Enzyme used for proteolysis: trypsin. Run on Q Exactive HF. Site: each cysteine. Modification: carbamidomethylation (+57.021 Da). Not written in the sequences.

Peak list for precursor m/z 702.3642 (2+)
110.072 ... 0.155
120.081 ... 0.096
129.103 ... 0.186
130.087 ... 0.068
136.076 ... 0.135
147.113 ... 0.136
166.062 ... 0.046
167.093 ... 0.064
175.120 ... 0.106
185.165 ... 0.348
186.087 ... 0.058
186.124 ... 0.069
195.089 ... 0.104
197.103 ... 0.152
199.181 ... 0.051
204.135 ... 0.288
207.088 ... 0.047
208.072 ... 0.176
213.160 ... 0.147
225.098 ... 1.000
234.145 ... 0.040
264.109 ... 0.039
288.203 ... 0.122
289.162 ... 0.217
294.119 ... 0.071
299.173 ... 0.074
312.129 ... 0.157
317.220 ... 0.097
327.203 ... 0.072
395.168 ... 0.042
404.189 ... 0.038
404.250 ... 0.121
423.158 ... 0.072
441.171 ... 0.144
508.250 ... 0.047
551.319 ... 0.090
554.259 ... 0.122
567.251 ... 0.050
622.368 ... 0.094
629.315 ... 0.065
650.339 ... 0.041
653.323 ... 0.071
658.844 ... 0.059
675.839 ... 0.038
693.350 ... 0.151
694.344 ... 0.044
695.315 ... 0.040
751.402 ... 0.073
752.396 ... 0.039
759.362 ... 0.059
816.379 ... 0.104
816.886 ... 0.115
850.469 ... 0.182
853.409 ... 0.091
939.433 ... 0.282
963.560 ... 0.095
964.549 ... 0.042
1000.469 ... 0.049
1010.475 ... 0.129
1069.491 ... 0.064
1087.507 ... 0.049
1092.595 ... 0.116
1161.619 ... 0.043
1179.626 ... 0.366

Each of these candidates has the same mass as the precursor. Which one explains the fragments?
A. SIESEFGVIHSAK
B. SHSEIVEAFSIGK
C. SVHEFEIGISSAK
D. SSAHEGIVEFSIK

B, peptide SHSEIVEAFSIGK. Matching the b and y ions to the spectrum gives 3 for A, 20 for B, 3 for C and 3 for D.

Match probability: 99%
Fragment ions:
* 147.113 = y1
* 204.135 = y2
* 317.220 = y3
* 404.250 = y4
* 551.319 = y5
* 751.402 = y7
* 850.469 = y8
* 963.560 = y9
* 1092.595 = y10
* 1179.626 = y11
* 658.844 = y12^2
* 225.098 = b2
* 312.129 = b3
* 441.171 = b4
* 554.259 = b5
* 653.323 = b6
* 853.409 = b8
* 1000.469 = b9
* 1087.507 = b10
* 629.315 = b12^2
* 129.103 = y1-H2O
* 130.087 = y1-NH3
* 186.124 = y2-H2O
* 1161.619 = y11-H2O
* 650.339 = y12-NH3^2
* 207.088 = b2-H2O
* 294.119 = b3-H2O
* 423.158 = b4-H2O
* 1069.491 = b10-H2O
* 197.103 = a2
* 693.350 = p-H2O^2
* 185.165 = internal IV-CO
* 213.160 = internal IV
* 110.072 = Imm-H
* 120.081 = Imm-F